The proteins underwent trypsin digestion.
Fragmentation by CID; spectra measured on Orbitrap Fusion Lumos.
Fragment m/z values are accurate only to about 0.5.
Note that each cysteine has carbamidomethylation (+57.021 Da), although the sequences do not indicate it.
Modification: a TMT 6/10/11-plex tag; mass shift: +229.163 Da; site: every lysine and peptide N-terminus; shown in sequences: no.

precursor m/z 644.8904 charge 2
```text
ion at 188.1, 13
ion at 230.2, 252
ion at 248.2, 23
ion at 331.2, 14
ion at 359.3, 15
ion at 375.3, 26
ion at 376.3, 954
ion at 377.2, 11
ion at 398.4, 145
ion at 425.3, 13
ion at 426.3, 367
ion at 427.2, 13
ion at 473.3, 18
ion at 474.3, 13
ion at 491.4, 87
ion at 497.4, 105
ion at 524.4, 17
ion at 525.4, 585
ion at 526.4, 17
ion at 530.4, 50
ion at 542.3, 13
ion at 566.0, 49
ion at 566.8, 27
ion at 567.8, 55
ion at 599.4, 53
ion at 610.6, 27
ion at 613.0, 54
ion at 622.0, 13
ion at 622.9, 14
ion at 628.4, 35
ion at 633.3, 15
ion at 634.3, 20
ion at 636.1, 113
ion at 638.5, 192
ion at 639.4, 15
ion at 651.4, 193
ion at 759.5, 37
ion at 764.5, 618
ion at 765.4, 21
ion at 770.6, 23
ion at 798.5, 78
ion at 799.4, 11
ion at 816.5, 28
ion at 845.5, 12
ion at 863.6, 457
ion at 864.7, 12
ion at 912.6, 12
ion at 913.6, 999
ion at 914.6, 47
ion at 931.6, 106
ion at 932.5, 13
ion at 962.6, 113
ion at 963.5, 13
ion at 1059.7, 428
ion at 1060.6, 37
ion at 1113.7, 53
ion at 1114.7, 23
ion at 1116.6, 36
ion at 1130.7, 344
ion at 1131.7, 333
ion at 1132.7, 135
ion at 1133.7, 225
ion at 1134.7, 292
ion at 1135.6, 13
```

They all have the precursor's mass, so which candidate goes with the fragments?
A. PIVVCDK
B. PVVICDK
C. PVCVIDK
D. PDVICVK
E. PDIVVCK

Choice B, PVVICDK. Number of matched b and y ions: 9 for A, 11 for B, 7 for C, 3 for D and 3 for E.

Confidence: 0.99
Peak labels:
y1	376.3
y1 M+1	377.2
a2	398.4
b2	426.3
b2 M+1	427.2
y2	491.4
a3	497.4
b3	525.4
b3 M+1	526.4
a4	610.6
y3-NH3	634.3
prec-H2O++	636.1
b4	638.5
b4 M+1	639.4
y3	651.4
y4	764.5
y4 M+1	765.4
a5	770.6
b5	798.5
b5 M+1	799.4
y5	863.6
y5 M+1	864.7
b6	913.6
b6 M+1	914.6
y6	962.6
y6 M+1	963.5